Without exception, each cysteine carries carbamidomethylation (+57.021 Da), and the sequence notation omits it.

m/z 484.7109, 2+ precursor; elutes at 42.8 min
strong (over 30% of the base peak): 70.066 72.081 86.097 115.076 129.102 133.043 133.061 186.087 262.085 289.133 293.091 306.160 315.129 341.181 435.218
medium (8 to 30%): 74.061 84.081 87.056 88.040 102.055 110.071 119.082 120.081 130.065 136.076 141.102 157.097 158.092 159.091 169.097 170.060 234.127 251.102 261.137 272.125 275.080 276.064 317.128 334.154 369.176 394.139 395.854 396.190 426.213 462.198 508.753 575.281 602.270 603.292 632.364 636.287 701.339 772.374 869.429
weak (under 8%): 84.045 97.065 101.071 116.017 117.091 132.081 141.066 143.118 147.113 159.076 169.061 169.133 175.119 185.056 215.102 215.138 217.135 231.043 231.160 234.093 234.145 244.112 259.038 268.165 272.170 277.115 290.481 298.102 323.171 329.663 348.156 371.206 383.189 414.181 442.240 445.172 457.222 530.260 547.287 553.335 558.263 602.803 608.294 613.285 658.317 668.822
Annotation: imm T (74.061), imm E-H2O (84.045), imm L/I (86.097), a1 (87.056), imm E (102.055), imm F (120.081), imm C(cam) (133.043), y1 (133.061), a2 (158.092), b2-NH3 (169.061), b2 (186.087), y2-H2O (275.080), y2-NH3 (276.064), y2 (293.091), b3-NH3 (298.102), b3 (315.129), internal AEF (348.156), y3 (394.139), b4-NH3 (445.172), b4 (462.198), a5 (547.287), b5 (575.281), b6-H2O (658.317)
Top candidate: NAEFLTCN
Probability: 0.99
Mods: only the fixed ones; Error: +0.3 ppm; Matched intensity: 33%; Bond coverage: 6 of 7; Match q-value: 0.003; Species: Homo sapiens; Neutral mass: 967.407 Da; Order not shown by the fragments: N1-A2

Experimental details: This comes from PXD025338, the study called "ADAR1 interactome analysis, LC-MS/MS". organism=Homo sapiens. Recorded for this sample: strain: HEK-293T; material: cells. The proteins underwent trypsin digestion. The fragmentation method was HCD, and the measurements were made on Q Exactive.